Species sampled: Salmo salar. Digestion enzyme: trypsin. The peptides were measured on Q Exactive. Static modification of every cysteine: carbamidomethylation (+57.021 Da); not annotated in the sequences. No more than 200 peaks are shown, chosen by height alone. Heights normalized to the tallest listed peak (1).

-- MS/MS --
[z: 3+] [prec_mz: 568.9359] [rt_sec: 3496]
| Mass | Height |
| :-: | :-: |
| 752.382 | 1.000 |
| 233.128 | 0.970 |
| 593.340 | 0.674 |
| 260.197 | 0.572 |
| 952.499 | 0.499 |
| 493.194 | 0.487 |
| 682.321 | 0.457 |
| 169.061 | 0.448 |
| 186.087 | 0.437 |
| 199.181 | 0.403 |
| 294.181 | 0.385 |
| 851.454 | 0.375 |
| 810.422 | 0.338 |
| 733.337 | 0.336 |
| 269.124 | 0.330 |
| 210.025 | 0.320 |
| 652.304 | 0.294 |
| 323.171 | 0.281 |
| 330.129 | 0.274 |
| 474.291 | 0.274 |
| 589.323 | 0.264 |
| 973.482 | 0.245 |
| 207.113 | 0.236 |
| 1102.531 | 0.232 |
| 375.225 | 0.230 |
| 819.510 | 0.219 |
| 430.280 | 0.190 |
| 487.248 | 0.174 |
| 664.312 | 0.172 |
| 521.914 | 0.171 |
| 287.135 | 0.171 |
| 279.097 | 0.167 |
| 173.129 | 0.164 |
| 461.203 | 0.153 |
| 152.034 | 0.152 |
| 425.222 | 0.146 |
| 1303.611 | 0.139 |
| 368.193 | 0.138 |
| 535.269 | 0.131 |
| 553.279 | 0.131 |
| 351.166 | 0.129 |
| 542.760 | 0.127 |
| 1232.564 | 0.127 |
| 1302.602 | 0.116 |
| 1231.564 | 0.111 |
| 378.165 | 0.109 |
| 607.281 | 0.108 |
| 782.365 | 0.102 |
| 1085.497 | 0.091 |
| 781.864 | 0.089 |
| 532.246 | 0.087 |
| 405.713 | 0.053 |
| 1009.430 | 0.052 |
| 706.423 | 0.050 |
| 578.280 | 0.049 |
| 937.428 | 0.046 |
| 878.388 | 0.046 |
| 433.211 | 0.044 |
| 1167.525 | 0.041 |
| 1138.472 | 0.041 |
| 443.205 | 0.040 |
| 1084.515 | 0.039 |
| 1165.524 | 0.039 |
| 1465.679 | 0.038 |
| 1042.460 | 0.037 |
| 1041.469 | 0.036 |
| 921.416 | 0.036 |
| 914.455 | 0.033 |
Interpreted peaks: 294.181 y2 +FK; 425.222 y3 +M; 553.279 y4 +Q; 682.321 y5 +E; 810.422 y6 +K; 405.713 y6++; 973.482 y7 +Y; 487.248 y7++; 1102.531 y8 +E; 1231.564 y9 +E; 1302.602 y10 +A; 1465.679 y11 +Y; 733.337 y11++; 781.864 y12++ +P; 535.269 y4-H2O; 664.312 y5-H2O; 1084.515 y8-H2O; 1085.497 y8-NH3; 542.760 y8-H2O++; 607.281 y9-H2O++; 330.129 int(AEE); 461.203 int(PYAE); 493.194 int(YAEE); 782.365 y12++ iso1; 1232.564 y9 iso1; 1303.611 y10 iso1
Proposed sequence: AAPYAEEYKEQMFK [firm]
Elemental formula: C78H113N17O24S
Calculated monoisotopic mass: 1703.7865 Da
Precursor error: -0.4 ppm
Intensity explained: 33%
Backbone bonds with an ion: 11 of 13
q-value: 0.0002
Neutral mass: 1703.786 Da
Peptide ends: one end was not made by the enzyme
Residues whose order the peaks leave open: F13-K14